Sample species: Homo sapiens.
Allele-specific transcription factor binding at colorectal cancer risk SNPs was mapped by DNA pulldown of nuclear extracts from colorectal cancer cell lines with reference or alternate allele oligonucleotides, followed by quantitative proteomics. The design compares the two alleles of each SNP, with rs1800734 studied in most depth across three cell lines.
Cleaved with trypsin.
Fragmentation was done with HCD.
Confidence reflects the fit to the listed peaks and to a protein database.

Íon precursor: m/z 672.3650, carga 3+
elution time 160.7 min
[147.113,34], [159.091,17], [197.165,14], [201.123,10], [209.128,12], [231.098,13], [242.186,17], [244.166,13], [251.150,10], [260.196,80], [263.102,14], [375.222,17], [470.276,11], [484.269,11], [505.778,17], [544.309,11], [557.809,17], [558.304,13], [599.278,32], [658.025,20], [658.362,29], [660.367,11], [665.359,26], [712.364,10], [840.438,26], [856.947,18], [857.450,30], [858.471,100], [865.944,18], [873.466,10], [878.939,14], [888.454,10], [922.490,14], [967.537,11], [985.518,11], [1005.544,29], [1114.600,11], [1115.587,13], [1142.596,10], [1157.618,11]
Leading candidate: [Carbamyl]-KLSEKIMHFPTWVDLK [confident]
Modified residues: carbamylation on the N-terminus
Theoretical neutral mass: 2014.0710 Da
Precursor mass error: +1.1 ppm
Bond coverage: 9 of 15
Protein's organism: Homo sapiens
Precursor neutral mass: 2014.073 Da
Peak assignments: 147.113: y1, 159.091: Imm-W, 201.123: int(LS), 242.186: y2-H2O, 260.196: y2, 375.222: y3, 505.778: b8²⁺, 599.278: int(PTWVD), 660.367: y5, 712.364: int(PTWVDL), 856.947: y14-H2O²⁺, 857.450: y14-NH3²⁺, 858.471: y7, 865.944: y14²⁺, 922.490: y15²⁺, 1005.544: y8, 1142.596: y9, 1157.618: b9